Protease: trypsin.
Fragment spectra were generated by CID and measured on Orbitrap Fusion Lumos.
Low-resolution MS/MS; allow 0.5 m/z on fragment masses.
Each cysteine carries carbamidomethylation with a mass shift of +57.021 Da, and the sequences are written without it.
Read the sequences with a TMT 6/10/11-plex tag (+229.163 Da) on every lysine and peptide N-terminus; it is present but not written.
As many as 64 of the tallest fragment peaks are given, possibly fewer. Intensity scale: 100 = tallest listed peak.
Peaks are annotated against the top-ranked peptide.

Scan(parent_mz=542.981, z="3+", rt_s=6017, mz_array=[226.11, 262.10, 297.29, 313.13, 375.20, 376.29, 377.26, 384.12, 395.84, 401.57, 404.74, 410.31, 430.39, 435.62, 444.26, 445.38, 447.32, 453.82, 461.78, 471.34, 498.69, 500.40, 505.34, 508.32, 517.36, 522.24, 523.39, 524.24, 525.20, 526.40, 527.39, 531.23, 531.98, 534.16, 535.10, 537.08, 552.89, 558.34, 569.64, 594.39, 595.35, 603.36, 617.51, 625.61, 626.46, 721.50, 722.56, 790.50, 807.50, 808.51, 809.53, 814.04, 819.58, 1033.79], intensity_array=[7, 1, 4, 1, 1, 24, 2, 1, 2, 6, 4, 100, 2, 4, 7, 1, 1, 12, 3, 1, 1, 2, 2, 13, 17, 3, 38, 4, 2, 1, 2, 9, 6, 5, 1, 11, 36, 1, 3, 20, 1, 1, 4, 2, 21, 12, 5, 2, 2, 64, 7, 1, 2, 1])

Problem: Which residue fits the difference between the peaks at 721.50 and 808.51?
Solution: Between the peaks lies a gap of 87.01, matching serine (S), for which the residue mass is 87.03.

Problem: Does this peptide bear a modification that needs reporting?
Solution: No reportable modification.

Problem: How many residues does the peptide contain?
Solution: The peptide has 10 residues.

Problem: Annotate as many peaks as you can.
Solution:
ion	m/z
y1 +K	376.29
y2 +F	523.39
y3 +A	594.39
y5 +PQ	819.58
y5++	410.31
b4	721.50
b5 +S	808.51
b5++	404.74
b7++ +PQ	517.36
b8++ +A	552.89
b9++ +F	626.46
y2-H2O	505.34
b5-H2O	790.50
b6-H2O++	444.26
b7-H2O++	508.32
b9-H2O++	617.51
precursor-H2O+++	537.08
y1 M+1	377.26
y2 M+1	524.24
y3 M+1	595.35
b5 M+1	809.53

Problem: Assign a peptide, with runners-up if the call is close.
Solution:
* IQSYSPQAFK - 99%

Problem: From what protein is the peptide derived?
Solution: Serine/threonine-protein kinase LATS1 (LATS1, O95835), residues 631 to 640.

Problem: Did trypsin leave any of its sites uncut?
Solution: Missed cleavages: none.

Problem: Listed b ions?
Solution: b4, b5, b7, b8 and b9.